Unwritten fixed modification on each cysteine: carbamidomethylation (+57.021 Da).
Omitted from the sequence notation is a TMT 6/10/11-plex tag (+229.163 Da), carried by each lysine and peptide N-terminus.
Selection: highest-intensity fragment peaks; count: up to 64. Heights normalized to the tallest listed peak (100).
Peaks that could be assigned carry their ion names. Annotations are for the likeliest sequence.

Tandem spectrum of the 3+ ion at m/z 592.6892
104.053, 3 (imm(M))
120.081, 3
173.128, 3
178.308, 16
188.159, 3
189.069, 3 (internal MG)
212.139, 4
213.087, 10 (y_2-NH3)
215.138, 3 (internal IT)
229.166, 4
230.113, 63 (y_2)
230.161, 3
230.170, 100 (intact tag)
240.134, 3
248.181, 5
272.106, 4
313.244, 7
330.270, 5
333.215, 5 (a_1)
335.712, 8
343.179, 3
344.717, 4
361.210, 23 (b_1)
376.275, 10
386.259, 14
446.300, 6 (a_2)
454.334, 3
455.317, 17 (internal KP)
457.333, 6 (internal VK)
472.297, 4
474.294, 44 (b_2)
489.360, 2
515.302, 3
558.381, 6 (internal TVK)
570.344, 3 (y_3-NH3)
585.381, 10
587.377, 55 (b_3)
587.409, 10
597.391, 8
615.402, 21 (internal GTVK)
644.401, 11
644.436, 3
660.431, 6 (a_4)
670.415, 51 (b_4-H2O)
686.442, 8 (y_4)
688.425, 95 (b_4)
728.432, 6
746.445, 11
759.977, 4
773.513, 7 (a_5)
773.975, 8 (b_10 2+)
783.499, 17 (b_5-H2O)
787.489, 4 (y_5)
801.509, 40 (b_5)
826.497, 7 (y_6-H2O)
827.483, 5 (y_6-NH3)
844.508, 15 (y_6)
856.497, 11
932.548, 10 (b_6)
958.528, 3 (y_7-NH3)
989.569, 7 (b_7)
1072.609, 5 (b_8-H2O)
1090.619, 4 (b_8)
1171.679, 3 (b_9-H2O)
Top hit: MLITIMGTVKPN (very strong, 99%)
Mods: only the fixed ones
Precursor mass error: +0.2 ppm
Share of listed intensity explained: 78%
Bond coverage: 9 of 11
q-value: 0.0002
From protein: Galectin-3 (Lgals3, P16110)
Species: Mus musculus
Peptide ends: one end was not made by the enzyme

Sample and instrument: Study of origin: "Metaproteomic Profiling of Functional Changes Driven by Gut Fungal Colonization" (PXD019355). Organism of origin: Mus musculus. Conditions of this sample: material: jejunal tissue. The protease used was trypsin. Mass spectrometer: Orbitrap Fusion Lumos. Fragmentation method: HCD.